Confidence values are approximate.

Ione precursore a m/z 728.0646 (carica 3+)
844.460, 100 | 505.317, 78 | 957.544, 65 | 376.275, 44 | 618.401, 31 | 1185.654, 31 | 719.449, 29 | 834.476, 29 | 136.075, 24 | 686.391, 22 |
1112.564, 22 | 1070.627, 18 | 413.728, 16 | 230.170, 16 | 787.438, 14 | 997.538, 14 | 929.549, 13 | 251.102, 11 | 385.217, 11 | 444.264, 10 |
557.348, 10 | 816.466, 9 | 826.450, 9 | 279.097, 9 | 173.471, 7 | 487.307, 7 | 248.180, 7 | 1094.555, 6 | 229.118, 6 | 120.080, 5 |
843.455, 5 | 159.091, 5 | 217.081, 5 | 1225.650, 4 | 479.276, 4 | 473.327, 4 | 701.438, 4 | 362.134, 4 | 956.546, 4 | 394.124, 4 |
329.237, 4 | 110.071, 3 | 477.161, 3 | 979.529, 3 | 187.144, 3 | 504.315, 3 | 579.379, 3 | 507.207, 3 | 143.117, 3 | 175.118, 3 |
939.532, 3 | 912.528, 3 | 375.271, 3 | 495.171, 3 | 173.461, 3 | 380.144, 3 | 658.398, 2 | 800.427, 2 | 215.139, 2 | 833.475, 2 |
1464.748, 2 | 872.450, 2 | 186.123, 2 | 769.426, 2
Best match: [TMT6plex]-VDLETGIIDYDTLEK[TMT6plex] (prob. 0.99)
Molecular formula: C92[13C]8H162N18[15N]2O33; Precursor error: -4.7 ppm; Cleavages seen: 14 of 14; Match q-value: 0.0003; From protein: Serine hydroxymethyltransferase (CTHT_0016310, G0S282); Position in protein: 173-187; Order taken from the database: none
What each peak is:
y1 +K[TMT6plex] 376.275
y2 +E 505.317
y3 +L 618.401
y4 +T 719.449
y5 +D 834.476
y6 +Y 997.538
y7 +D 1112.564
y8 +I 1225.650
b1 +[TMT6plex]-V 329.237
b2 +D 444.264
b3 +L 557.348
b4 +E 686.391
b5 +T 787.438
b6 +G 844.460
b7 +I 957.544
b8 +I 1070.627
b9 +D 1185.654
y2-H2O 487.307
y4-H2O 701.438
y5-H2O 816.466
y6-H2O 979.529
y7-H2O 1094.555
b5-H2O 769.426
b6-H2O 826.450
b7-H2O 939.532
a4 658.398
a7 929.549
internal TL-CO 187.144
internal TL 215.139
internal DT 217.081
internal DL 229.118
internal DY-CO 251.102
internal DY 279.097
internal YDT-H2O 362.134
internal YDT 380.144
internal DYD 394.124
internal DYDT 495.171
internal IDYD 507.207
imm(Y) 136.075
cleaved tag 230.170

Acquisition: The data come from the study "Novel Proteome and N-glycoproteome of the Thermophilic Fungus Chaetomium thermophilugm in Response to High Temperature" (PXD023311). Derived from Thermochaetoides thermophila. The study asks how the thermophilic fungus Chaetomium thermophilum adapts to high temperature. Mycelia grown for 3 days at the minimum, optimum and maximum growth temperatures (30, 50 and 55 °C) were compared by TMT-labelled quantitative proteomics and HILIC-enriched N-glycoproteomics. enzyme=trypsin. The mass spectrometer used was Q Exactive Plus, with HCD as the fragmentation method.